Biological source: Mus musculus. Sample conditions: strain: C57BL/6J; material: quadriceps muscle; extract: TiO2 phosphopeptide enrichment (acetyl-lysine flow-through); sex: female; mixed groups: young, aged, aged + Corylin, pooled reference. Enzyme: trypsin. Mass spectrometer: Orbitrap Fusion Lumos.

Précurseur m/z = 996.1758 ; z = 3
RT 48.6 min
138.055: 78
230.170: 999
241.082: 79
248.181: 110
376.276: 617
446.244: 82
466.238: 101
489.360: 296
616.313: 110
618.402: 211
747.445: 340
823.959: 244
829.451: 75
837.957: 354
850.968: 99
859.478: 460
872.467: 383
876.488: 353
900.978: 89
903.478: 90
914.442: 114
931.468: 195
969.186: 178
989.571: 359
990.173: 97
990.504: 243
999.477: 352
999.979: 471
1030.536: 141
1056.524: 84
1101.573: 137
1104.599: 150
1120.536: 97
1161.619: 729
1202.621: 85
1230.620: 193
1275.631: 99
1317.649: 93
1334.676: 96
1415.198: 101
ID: [TMT6plex]-SEERAEVAESK[TMT6plex]C[Trioxidation]GDLEEELK[TMT6plex]
Confidence in the match: 90%
Competing matches: none found
Mods: a TMT 6/10/11-plex tag on the N-terminus, a TMT 6/10/11-plex tag on K11, trioxidation on C12 and a TMT 6/10/11-plex tag on K20 | Elemental formula: C115[13C]12H211N28[15N]3O48S | Calculated monoisotopic mass: 2985.5057 Da | Precursor mass error: -0.0 ppm | Explained intensity: 76% | Bond coverage: 15 of 19 | Protein's organism: Mus musculus | Observed mass: 2985.506 Da | Stretches of unproven order: S1-E2, E3-E6
Peak assignments:
376.276	y1
489.360	y2
618.402	y3
747.445	y4
876.488	y5
989.571	y6
1104.599	y7
1161.619	y8
446.244	b2
931.468	b6
466.238	b6 2+
1030.536	b7
1101.573	b8
1230.620	b9
1317.649	b10
837.957	b11 2+
999.477	b14 2+
1120.536	b16 2+
914.442	b6-NH3
829.451	b11-NH3 2+
903.478	a6
1202.621	a9
990.173	parent-H2O 3+
990.504	parent-NH3 3+
230.170	tag ion
999.979	b14 2+ isotope